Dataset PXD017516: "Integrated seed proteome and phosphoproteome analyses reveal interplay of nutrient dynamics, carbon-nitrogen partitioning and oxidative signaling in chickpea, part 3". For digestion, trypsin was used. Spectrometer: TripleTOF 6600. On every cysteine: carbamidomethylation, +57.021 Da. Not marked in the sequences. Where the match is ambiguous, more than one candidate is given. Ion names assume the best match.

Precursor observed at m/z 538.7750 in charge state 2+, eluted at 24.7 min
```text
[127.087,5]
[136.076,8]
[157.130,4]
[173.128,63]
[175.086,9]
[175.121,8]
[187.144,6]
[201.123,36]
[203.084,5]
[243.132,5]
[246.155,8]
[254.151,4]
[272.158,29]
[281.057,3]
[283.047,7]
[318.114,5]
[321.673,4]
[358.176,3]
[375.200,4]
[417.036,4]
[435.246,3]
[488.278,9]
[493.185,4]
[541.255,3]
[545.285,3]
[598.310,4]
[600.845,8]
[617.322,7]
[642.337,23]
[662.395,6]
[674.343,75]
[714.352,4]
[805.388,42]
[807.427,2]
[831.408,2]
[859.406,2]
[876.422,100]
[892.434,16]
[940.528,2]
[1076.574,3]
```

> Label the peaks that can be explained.
a2 at 173.128, y1 at 175.121, b2 at 201.123, AM internal at 203.084, EL internal at 243.132, y2 at 246.155, b3-H2O at 254.151, b3 at 272.158, y3-NH3 at 358.176, y3 at 375.200, y4 at 488.278, y5 at 617.322, y6 at 674.343, y7 at 805.388, y8-NH3 at 859.406, y8 at 876.422

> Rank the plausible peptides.
SIAMGELEAR (very strong, 99%)

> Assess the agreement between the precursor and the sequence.
The calculated value is m/z 538.7739, and the resulting error is +2.1 ppm.

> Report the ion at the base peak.
The ion at m/z 876.422 is y8, corresponding to the last 8 residues (AMGELEAR), charge 1+.

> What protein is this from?
ATP-dependent Clp protease ATP-binding subunit CLPT2, chloroplastic (LOC101488253, A0A1S2YXT7), residues 93 to 102.

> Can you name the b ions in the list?
b2 and b3.